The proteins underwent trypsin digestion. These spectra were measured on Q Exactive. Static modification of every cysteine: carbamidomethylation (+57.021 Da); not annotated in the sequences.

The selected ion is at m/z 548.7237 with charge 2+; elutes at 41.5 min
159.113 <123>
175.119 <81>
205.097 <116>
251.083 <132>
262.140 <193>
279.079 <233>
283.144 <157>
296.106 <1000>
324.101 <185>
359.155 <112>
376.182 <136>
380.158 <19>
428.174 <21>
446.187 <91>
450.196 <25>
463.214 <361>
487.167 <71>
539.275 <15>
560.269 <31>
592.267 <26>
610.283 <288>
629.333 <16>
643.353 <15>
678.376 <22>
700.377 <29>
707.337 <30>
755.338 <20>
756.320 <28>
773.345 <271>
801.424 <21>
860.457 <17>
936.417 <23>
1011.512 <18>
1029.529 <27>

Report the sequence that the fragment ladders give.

Precursor neutral mass is 1095.433 Da (m/z 548.7237, charge state 2+).

y ions, from the C-terminus, starting at water plus a proton (19.018):
y2 262.140: +243.122 = a gap that fits D + K, or R + S (order open)
y3 376.182: +114.042 = N
y4 463.214: +87.032 = S
y5 610.283: +147.069 = F
y6 773.345: +163.062 = Y
y7 936.417: +163.072 = Y
From the end of the y ladder to the whole peptide (MH+): 160.02 = C(+57.02)

b ladder as read from the N-terminus, with a proton (1.007) as the base:
b2 324.101: +323.094 = a gap that fits C(+57.02) + Y (order open)
b3 487.167: +163.066 = Y

The steps fix CYYFSN[gap 243.122], where a mass stands for residues that they leave open.

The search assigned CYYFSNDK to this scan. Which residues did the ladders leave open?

243.122 Da is DK, whose residues add up to 243.122.
The peptide's calculated mass is 1095.433 Da.

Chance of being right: 0.99
Ion assignments:
y2 262.140
y3 376.182
y4 463.214
y5 610.283
y6 773.345
y7 936.417
b2 324.101
b3 487.167
y3-NH3 359.155
y4-NH3 446.187
y5-H2O 592.267
y6-H2O 755.338
y6-NH3 756.320
a2 296.106